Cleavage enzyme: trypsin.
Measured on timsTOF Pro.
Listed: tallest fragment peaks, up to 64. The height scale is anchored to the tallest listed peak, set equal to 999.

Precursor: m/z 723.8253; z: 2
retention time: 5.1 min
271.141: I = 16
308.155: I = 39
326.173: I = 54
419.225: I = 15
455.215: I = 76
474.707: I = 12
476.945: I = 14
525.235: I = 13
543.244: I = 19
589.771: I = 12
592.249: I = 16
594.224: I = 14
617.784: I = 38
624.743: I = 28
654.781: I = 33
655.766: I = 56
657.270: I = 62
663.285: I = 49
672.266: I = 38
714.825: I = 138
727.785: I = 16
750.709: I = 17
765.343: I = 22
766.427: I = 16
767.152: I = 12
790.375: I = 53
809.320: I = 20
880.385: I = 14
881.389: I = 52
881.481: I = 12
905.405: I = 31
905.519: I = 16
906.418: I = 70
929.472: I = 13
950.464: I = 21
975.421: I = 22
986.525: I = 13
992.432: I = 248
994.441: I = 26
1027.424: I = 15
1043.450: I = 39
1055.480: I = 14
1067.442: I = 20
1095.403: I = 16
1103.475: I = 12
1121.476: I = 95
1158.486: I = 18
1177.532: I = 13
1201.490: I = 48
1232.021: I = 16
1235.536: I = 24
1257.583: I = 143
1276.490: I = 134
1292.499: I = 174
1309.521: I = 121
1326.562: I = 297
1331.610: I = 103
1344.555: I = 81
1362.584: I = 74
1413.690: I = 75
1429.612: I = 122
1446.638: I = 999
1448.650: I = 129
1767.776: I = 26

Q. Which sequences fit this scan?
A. DPLESDENQGNTK
Match confidence: 0.99

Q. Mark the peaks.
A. b3 = 326.173 | y4 = 419.225 | b4 = 455.215 | y11(2+) = 617.784 | b6 = 657.270 | parent-H2O(2+) = 714.825 | y7 = 790.375 | y8 = 905.405 | y9 = 992.432 | b10-H2O = 1067.442 | y10-H2O = 1103.475 | y10 = 1121.476 | y12 = 1331.610 | parent = 1446.638

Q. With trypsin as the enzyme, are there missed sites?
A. Zero missed sites.